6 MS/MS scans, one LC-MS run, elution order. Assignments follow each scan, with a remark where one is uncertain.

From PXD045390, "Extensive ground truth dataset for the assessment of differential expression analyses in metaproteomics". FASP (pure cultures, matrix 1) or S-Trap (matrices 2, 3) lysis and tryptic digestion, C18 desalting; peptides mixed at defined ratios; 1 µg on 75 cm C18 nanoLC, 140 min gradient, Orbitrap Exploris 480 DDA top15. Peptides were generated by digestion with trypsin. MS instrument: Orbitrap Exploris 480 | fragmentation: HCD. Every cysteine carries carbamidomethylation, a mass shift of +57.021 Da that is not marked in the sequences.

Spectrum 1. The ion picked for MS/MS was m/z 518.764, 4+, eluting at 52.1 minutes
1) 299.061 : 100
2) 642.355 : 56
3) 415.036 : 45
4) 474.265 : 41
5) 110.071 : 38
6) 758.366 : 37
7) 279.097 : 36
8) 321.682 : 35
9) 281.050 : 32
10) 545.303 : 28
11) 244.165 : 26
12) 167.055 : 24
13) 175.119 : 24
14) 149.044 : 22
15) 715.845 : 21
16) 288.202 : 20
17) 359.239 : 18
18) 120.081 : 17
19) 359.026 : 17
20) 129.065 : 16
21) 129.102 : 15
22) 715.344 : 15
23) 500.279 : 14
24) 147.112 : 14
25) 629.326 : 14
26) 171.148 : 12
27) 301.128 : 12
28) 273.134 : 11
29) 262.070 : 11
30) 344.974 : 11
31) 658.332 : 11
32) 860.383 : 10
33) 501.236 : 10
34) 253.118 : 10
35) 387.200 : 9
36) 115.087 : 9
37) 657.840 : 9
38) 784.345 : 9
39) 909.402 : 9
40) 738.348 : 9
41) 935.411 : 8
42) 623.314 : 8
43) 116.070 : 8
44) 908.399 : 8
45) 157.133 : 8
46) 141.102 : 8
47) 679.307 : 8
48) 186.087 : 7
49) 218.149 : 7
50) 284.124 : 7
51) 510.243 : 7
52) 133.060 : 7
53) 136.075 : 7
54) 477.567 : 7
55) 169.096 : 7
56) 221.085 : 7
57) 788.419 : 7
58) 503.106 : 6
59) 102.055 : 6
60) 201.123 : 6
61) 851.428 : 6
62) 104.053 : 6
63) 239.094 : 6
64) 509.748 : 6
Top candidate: HYYRPTKPEAADPADIAR picked at isotope +1 (0.90)
Modified residues: none
Chemical formula: C92H139N27O28
Calculated monoisotopic mass: 2070.0283 Da
Matched intensity: 30%
Neutral mass: 2071.027 Da (M+1 peak)
Interpreted peaks:
175.119: y1
359.239: y3
474.265: y4
545.303: y5
642.355: y6
321.682: y6^2
301.128: b2
715.344: b12^2
273.134: a2
284.124: int ADP
102.055: immonium E
110.071: immonium H
136.075: immonium Y
715.845: b12^2 isotope

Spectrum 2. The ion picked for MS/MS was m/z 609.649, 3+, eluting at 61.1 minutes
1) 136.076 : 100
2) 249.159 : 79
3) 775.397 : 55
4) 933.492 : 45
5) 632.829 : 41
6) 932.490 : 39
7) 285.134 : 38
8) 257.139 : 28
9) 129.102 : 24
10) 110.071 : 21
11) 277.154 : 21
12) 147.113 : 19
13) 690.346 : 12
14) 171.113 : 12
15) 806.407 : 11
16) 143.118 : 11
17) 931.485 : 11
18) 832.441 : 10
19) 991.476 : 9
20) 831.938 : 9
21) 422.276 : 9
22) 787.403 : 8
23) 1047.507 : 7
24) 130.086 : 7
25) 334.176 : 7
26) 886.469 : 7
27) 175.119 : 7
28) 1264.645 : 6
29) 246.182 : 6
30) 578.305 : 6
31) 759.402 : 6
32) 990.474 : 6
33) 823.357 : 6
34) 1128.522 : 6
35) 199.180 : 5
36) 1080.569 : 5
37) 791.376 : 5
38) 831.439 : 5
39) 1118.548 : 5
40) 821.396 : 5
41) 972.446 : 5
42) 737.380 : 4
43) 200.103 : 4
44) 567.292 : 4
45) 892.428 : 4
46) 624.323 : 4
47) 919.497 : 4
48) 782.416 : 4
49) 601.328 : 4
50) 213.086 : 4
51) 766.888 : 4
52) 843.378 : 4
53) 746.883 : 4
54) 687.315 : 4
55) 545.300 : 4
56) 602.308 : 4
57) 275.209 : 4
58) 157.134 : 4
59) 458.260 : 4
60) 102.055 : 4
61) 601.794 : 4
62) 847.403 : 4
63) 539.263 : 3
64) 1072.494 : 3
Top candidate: YLGLDPNSTKAEDFKK picked at isotope +1 (0.99)
Modified residues: none
Chemical formula: C82H128N20O27
Calculated monoisotopic mass: 1824.9258 Da
Matched intensity: 55%
Neutral mass: 1825.925 Da (M+1 peak)
Interpreted peaks:
147.113: y1
275.209: y2
422.276: y3
737.380: y6
1264.645: y11
632.829: y11^2
690.346: y12^2
746.883: y13^2
775.397: y14^2
831.938: y15^2
277.154: b2
334.176: b3
129.102: y1-H2O
130.086: y1-NH3
624.323: y11-NH3^2
766.888: y14-NH3^2
249.159: a2
143.118: int LG-CO
171.113: int LG
213.086: int DP
102.055: immonium E
136.076: immonium Y
832.441: y15^2 isotope

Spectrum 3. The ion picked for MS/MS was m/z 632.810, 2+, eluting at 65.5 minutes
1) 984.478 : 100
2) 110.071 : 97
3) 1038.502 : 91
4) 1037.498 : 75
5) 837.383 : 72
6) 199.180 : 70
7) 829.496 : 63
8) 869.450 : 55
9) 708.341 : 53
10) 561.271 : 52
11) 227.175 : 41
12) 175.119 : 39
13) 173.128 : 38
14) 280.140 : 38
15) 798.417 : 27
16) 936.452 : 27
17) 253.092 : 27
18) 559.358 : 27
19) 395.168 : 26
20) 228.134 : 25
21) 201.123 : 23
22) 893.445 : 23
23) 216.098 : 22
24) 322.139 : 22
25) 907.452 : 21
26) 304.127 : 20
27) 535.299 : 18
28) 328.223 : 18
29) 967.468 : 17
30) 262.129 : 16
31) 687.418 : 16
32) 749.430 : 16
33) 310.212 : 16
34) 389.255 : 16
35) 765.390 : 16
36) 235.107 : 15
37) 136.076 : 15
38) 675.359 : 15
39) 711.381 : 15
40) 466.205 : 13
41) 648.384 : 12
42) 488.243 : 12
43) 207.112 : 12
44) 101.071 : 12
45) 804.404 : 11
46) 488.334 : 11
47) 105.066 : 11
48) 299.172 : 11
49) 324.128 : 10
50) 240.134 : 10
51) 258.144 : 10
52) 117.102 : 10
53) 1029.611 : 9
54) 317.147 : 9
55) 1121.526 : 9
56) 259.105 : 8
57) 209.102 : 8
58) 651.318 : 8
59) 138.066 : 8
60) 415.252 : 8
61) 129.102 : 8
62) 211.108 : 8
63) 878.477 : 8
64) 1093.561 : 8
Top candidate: AAHDASFFLER picked at isotope +1 (0.99)
Modified residues: none
Chemical formula: C57H82N16O17
Calculated monoisotopic mass: 1262.6044 Da
Matched intensity: 30%
Neutral mass: 1263.605 Da (M+1 peak)
Interpreted peaks:
175.119: y1
711.381: y5
798.417: y6
869.450: y7
984.478: y8
1121.526: y9
561.271: y9^2
280.140: b3
395.168: b4
466.205: b5
262.129: b3-H2O
324.128: int AHD
110.071: immonium H

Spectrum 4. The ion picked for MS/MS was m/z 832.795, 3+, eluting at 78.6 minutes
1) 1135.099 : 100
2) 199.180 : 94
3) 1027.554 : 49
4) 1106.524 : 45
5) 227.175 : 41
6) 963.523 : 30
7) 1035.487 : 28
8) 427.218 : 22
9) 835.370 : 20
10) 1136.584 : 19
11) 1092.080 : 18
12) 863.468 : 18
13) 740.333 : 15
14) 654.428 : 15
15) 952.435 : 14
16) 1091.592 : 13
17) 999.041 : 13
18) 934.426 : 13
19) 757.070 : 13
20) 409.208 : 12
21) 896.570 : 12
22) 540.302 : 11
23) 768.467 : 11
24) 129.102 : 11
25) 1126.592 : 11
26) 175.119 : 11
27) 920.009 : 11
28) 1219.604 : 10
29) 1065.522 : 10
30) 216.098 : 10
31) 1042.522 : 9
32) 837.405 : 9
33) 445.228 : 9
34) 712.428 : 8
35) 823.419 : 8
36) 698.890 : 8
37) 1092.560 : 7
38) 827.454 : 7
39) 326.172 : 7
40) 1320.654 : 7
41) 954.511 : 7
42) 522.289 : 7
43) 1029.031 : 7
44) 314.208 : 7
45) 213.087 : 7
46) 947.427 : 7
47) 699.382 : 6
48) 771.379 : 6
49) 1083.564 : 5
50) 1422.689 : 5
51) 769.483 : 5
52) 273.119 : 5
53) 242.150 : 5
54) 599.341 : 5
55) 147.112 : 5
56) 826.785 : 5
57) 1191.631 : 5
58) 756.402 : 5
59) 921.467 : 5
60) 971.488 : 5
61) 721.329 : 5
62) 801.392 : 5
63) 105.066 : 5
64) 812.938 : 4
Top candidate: LISQGASITIDRDNDKNPVVALR picked at isotope +1 (0.99)
Modified residues: none
Chemical formula: C106H183N33O36
Calculated monoisotopic mass: 2494.3503 Da
Matched intensity: 55%
Neutral mass: 2495.363 Da (M+1 peak)
Interpreted peaks:
175.119: y1
654.428: y6
768.467: y7
896.570: y8
698.890: y12^2
756.402: y13^2
812.938: y14^2
863.468: y15^2
920.009: y16^2
963.523: y17^2
999.041: y18^2
1027.554: y19^2
1091.592: y20^2
1135.099: y21^2
757.070: y21^3
1191.631: y22^2
227.175: b2
314.208: b3
921.467: b17^2
954.511: y17-H2O^2
1126.592: y21-NH3^2
199.180: a2
826.785: p-NH3^3
216.098: int SQ
273.119: int SQG

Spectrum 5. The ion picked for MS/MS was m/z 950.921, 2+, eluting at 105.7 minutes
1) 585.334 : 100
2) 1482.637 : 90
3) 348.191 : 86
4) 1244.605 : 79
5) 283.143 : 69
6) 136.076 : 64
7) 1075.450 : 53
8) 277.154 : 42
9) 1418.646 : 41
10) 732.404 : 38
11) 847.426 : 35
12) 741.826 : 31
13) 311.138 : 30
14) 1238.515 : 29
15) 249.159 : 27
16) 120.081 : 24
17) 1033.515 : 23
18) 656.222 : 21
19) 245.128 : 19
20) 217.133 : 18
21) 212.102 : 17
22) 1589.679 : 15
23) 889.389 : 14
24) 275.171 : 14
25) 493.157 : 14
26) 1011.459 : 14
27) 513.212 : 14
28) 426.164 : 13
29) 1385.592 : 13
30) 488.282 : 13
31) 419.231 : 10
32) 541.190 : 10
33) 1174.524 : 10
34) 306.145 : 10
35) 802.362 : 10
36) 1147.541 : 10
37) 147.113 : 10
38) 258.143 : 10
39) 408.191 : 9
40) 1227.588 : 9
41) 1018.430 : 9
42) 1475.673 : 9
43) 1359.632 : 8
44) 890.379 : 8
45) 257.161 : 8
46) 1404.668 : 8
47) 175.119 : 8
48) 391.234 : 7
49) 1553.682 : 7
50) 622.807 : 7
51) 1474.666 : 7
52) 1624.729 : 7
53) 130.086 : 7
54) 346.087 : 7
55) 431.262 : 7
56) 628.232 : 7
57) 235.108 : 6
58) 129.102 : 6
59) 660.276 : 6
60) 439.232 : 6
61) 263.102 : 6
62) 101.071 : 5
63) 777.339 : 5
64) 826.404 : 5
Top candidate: YFDDDPNWDFPGGVQK picked at isotope +1 (0.99)
Modified residues: none
Chemical formula: C88H114N20O28
Calculated monoisotopic mass: 1898.8111 Da
Matched intensity: 58%
Neutral mass: 1899.827 Da (M+1 peak)
Interpreted peaks:
147.113: y1
275.171: y2
431.262: y4
488.282: y5
585.334: y6
732.404: y7
847.426: y8
1033.515: y9
1147.541: y10
1244.605: y11
622.807: y11^2
1359.632: y12
1474.666: y13
1589.679: y14
311.138: b2
426.164: b3
541.190: b4
656.222: b5
129.102: y1-H2O
130.086: y1-NH3
257.161: y2-H2O
258.143: y2-NH3
1227.588: y11-NH3
283.143: a2
212.102: int PN
217.133: int FP-CO
235.108: int FD-CO
245.128: int FP
263.102: int FD
346.087: int DDD
439.232: int PGGVQ
493.157: int FDDD
513.212: int DPNW
660.276: int PNWDF
101.071: immonium Q
120.081: immonium F
136.076: immonium Y
1475.673: y13 isotope

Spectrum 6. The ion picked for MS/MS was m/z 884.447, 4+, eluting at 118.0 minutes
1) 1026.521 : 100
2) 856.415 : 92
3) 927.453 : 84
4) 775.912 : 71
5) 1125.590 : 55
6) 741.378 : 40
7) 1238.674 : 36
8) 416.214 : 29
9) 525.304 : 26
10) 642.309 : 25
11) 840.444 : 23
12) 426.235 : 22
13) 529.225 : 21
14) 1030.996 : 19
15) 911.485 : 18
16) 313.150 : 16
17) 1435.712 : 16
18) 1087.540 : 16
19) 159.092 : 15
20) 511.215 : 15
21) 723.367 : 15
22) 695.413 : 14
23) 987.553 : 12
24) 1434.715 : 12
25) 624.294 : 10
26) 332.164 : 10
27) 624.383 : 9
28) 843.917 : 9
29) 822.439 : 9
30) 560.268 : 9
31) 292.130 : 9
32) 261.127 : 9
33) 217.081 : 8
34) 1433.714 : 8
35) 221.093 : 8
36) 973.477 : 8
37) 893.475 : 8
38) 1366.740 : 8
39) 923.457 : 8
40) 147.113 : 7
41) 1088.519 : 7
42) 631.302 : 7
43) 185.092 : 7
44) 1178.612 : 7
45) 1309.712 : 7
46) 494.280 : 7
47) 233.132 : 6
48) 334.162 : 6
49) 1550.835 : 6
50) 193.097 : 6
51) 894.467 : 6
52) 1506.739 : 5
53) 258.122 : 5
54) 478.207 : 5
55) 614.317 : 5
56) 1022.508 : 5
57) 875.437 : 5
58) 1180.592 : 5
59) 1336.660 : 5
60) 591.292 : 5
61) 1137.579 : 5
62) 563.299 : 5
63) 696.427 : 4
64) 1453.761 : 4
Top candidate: KAVPSDYFPSPFPNAEAAAASNNGAAPPDFSLIAK picked at isotope +2 (0.35); KAVPSDYFPSPFPNAEAAAASNN(deam)GAAPPDFSLIAK picked at isotope +1 (0.05)
Neutral mass: 3533.759 Da (M+2 peak)
Interpreted peaks for the leading candidate:
147.113: y1
987.553: y9
494.280: y9^2
1336.660: b12
1433.714: b13
1434.715: b13 isotope
1435.712: b13 2nd isotope